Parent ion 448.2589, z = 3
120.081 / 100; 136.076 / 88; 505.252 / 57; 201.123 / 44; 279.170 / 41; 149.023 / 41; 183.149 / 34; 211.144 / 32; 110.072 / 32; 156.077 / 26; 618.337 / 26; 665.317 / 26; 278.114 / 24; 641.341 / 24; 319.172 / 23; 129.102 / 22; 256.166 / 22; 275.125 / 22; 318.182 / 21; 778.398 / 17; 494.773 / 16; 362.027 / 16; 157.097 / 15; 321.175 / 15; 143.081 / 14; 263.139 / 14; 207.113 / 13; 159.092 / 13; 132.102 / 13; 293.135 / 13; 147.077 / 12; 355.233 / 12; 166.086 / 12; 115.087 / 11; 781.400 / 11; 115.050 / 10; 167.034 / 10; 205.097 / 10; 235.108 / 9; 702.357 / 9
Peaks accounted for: 110.072 (imm. H), 156.077 (y1), 665.317 (y5), 129.102 (a2), 256.166 (b3), 275.125 (y2-H2O), 778.398 (y6), 494.773 (y8^2), 157.097 (b2), 159.092 (imm. W), 293.135 (y2), 355.233 (b4)
Proposed peptide: VGVVPIISWVHH [0.99]
Calculated monoisotopic mass: 1341.7557 Da
Mass error: -0.6 ppm
Explained intensity: 24%
Organism: Nematostella vectensis

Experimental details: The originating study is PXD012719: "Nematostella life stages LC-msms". organism=Nematostella vectensis. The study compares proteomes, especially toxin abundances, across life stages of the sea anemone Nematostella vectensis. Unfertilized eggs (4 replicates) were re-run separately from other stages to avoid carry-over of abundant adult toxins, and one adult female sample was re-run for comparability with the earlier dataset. Proteins were subjected to digestion with trypsin. How were the spectra acquired? On Q Exactive, using HCD.